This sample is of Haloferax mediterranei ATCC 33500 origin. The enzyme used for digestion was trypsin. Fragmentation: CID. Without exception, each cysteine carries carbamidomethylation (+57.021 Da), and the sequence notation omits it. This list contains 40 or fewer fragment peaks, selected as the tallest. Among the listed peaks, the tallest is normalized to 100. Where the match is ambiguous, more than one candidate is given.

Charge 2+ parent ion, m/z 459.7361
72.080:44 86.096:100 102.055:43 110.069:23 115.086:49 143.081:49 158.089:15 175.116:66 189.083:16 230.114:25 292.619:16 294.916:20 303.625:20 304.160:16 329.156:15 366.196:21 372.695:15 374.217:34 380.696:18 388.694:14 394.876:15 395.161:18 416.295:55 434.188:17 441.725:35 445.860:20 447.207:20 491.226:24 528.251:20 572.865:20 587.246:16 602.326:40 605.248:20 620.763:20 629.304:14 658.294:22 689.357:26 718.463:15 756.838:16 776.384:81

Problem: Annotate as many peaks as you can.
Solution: y1 +R (175.116), y3 +AQ (374.217), y5 +EV (602.326), y6 +S (689.357), y7 +S (776.384), y7²⁺ (388.694), b1 +[+43.0058]-V (143.081), b2 +S (230.114), a1 (115.086), imm(V) (72.080), imm(E) (102.055)

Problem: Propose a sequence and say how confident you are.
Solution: [+43.0058]-VSSEVAQR
P(correct): 85%
Alternatives: something else (15%)

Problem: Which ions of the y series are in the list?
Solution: y1, y3, y5, y6 and y7.

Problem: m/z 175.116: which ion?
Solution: The peak at m/z 175.116 belongs to y1, i.e. the last residue (R), charge 1+.

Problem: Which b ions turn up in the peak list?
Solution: b1 and b2.